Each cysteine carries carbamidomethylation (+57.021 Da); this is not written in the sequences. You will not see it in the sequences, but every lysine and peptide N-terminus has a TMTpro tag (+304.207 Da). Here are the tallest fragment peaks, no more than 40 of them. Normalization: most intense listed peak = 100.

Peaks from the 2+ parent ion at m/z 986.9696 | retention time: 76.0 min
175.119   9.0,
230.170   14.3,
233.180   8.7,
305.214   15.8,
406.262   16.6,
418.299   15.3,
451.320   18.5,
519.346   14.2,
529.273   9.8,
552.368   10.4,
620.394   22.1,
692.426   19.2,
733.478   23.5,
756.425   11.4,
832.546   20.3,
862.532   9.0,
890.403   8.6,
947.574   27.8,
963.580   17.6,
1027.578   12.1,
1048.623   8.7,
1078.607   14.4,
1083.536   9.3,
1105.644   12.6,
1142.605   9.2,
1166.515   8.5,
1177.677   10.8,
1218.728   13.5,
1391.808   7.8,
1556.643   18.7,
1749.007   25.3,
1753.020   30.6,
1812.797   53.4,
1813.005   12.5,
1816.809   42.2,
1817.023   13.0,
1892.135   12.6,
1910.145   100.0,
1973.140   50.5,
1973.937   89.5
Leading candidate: IMEEFEMTEQPER (90%)
Calculated mass: 1971.9243 Da; Precursor mass error: +0.2 ppm; Backbone bonds with an ion: 5 of 12; Neutral mass: 1971.925 Da; Order not shown by the fragments: M2-E4, F5-E6, M7-E9, Q10-E12
Annotation:
305.214	whole tag
418.299	b1
529.273	y4
1083.536	b6
175.119	y1
890.403	y7
1166.515	y9

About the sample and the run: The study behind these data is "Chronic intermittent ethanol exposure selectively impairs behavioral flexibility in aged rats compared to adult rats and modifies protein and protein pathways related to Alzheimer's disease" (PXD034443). The sample was obtained from Rattus norvegicus. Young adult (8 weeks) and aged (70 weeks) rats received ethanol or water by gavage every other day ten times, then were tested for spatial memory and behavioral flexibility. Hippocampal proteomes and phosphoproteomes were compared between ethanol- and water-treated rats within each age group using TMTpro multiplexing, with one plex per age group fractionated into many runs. Sample details: material: hippocampus; time: aged (70 weeks old at start); tmt mix: ethanol gavage and water gavage rats; fraction: 12. Proteins were proteolysed with trypsin. Acquisition was done on Q Exactive HF.